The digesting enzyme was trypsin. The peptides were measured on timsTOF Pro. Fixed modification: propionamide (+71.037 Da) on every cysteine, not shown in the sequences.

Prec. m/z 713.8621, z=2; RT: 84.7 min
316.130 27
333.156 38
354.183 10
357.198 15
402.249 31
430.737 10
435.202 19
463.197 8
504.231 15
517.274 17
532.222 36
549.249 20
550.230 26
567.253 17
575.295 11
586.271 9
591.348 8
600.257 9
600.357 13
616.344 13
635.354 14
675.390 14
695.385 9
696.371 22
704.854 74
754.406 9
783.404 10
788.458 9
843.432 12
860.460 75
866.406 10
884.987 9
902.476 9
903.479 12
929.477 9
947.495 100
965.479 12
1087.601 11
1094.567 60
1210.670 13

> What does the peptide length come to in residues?
Residues: 12.

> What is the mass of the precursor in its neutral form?
1425.710 Da, found by subtracting 1.00728 from the m/z and multiplying the difference by 2.

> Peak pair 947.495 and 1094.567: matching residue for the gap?
Gap: 147.072 | Match: phenylalanine (F) | Residue mass: 147.068

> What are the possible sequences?
- QGFFSFPVDNLR 99%

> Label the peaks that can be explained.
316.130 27 b3-NH3
333.156 38 b3
354.183 10 none
357.198 15 y6 2+
402.249 31 y3
430.737 10 y7 2+
435.202 19 none
463.197 8 b4-NH3
504.231 15 none
517.274 17 y4
532.222 36 none
549.249 20 b5-H2O
550.230 26 b5-NH3
567.253 17 b5
575.295 11 none
586.271 9 none
591.348 8 none
600.257 9 none
600.357 13 none
616.344 13 y5
635.354 14 none
675.390 14 none
695.385 9 y6-H2O
696.371 22 y6-NH3
704.854 74 p-H2O 2+
754.406 9 none
783.404 10 none
788.458 9 none
843.432 12 y7-NH3
860.460 75 y7
866.406 10 none
884.987 9 none
902.476 9 none
903.479 12 none
929.477 9 y8-H2O
947.495 100 y8
965.479 12 none
1087.601 11 none
1094.567 60 y9
1210.670 13 none